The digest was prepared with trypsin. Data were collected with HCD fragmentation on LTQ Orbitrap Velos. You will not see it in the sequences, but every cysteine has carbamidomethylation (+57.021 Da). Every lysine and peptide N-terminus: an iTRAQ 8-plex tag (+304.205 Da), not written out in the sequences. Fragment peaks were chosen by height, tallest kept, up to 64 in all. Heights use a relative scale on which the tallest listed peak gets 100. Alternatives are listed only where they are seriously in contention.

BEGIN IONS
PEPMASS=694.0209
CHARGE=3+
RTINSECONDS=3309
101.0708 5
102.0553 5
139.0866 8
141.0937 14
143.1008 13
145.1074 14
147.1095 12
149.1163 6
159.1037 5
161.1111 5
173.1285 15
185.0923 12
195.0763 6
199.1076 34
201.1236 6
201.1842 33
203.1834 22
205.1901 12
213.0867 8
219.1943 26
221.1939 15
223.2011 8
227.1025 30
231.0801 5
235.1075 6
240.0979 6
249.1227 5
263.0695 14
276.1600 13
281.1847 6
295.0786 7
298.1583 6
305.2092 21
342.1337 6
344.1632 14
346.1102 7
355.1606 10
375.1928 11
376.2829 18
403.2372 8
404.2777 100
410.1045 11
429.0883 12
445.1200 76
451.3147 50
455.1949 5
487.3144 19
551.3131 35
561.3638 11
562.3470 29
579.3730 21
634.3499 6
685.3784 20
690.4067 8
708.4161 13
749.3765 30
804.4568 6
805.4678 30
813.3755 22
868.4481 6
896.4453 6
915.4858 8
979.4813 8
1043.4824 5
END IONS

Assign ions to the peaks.
b1: 404.2777
y1: 451.3147
b2: 551.3131
b4-CH4SO: 749.3765
y4: 805.4678
y2-NH3: 562.3470
b4: 813.3755
cleaved tag: 305.2092
y2: 579.3730
b2-CH4SO: 487.3144
a1: 376.2829
y3: 708.4161
y2-H2O: 561.3638
M[+15.9949]M[+15.9949]D internal: 410.1045
PEQ internal: 355.1606
y4^2: 403.2372
y3-H2O: 690.4067
b5-CH4SO: 896.4453
b3-CH4SO: 634.3499
immonium Q: 101.0708
immonium E: 102.0553
b6-H2O: 1043.4824

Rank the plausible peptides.
VM[+15.9949]M[+15.9949]DFTVDPEQK (0.99)

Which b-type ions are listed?
b1, b2 and b4.

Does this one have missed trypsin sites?
None were missed.